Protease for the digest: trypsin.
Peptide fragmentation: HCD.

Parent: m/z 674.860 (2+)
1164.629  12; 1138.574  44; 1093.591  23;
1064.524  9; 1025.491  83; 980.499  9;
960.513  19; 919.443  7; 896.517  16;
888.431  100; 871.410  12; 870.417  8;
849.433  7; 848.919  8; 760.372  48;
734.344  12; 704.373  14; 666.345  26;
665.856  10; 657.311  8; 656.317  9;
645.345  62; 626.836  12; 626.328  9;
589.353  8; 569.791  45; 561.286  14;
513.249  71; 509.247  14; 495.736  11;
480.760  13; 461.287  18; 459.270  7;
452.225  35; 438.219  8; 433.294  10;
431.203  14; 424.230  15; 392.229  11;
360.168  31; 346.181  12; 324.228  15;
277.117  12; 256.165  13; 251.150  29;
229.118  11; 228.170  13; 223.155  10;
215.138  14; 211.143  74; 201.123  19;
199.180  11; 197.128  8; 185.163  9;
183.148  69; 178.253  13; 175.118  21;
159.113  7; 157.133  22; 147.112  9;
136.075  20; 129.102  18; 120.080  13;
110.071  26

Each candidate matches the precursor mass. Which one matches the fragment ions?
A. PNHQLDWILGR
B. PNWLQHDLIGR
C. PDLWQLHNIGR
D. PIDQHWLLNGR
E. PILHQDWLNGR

The answer is E.

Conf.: very high, 99%
Peaks accounted for: imm. H 110.071, y1 175.118, a2 183.148, b2 211.143, int(LH-CO) 223.155, int(LH) 251.150, b3 324.228, y3 346.181, a4 433.294, y4 459.270, b4 461.287, y8(2+) 513.249, y9(2+) 569.791, y10(2+) 626.328, y5 645.345, prec-H2O(2+) 665.856, prec-NH3(2+) 666.345, b6 704.373, y6 760.372, y7-H2O 870.417, y7-NH3 871.410, y7 888.431, y8 1025.491, y9 1138.574